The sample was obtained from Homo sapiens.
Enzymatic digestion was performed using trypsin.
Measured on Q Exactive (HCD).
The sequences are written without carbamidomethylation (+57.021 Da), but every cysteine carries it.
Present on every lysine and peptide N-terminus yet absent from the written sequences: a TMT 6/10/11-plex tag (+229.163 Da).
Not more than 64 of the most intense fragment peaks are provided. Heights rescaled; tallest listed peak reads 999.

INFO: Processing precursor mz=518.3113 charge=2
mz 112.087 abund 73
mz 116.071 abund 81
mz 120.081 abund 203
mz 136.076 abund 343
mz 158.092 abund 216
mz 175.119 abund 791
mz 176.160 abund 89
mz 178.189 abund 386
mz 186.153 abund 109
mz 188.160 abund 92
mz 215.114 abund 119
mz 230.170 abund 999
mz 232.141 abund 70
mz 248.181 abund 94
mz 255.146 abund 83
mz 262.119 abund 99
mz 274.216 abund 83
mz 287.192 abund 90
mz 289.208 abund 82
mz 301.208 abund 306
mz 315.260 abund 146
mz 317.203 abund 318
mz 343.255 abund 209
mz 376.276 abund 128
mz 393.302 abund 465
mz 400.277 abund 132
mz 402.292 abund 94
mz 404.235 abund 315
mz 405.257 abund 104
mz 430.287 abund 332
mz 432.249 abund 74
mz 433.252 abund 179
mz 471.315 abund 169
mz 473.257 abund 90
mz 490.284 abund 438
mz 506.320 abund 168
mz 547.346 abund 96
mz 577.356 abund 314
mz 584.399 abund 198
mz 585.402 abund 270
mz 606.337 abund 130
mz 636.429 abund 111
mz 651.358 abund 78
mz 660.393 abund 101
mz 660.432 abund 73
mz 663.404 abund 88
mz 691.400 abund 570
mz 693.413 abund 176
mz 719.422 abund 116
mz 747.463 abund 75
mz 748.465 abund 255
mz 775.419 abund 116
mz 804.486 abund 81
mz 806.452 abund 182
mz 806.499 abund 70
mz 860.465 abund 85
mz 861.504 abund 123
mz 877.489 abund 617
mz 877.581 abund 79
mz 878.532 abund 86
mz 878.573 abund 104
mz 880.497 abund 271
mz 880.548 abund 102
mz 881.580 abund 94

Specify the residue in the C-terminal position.
R, arginine.

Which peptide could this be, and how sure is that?
1. SIFNLGR | 0.98

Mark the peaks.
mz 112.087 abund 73 imm. R-NH3
mz 116.071 abund 81 ?
mz 120.081 abund 203 imm. F
mz 136.076 abund 343 ?
mz 158.092 abund 216 y1-NH3
mz 175.119 abund 791 y1
mz 176.160 abund 89 ?
mz 178.189 abund 386 ?
mz 186.153 abund 109 ?
mz 188.160 abund 92 ?
mz 215.114 abund 119 y2-NH3
mz 230.170 abund 999 cleaved tag
mz 232.141 abund 70 y2
mz 248.181 abund 94 ?
mz 255.146 abund 83 ?
mz 262.119 abund 99 ?
mz 274.216 abund 83 ?
mz 287.192 abund 90 ?
mz 289.208 abund 82 a1
mz 301.208 abund 306 ?
mz 315.260 abund 146 ?
mz 317.203 abund 318 b1
mz 343.255 abund 209 ?
mz 376.276 abund 128 ?
mz 393.302 abund 465 ?
mz 400.277 abund 132 ?
mz 402.292 abund 94 a2
mz 404.235 abund 315 ?
mz 405.257 abund 104 ?
mz 430.287 abund 332 b2
mz 432.249 abund 74 ?
mz 433.252 abund 179 ?
mz 471.315 abund 169 ?
mz 473.257 abund 90 ?
mz 490.284 abund 438 ?
mz 506.320 abund 168 ?
mz 547.346 abund 96 ?
mz 577.356 abund 314 b3
mz 584.399 abund 198 ?
mz 585.402 abund 270 ?
mz 606.337 abund 130 y5
mz 636.429 abund 111 ?
mz 651.358 abund 78 ?
mz 660.393 abund 101 ?
mz 660.432 abund 73 ?
mz 663.404 abund 88 a4
mz 691.400 abund 570 b4
mz 693.413 abund 176 ?
mz 719.422 abund 116 y6
mz 747.463 abund 75 ?
mz 748.465 abund 255 ?
mz 775.419 abund 116 ?
mz 804.486 abund 81 b5
mz 806.452 abund 182 ?
mz 806.499 abund 70 ?
mz 860.465 abund 85 ?
mz 861.504 abund 123 b6
mz 877.489 abund 617 ?
mz 877.581 abund 79 ?
mz 878.532 abund 86 ?
mz 878.573 abund 104 ?
mz 880.497 abund 271 ?
mz 880.548 abund 102 ?
mz 881.580 abund 94 ?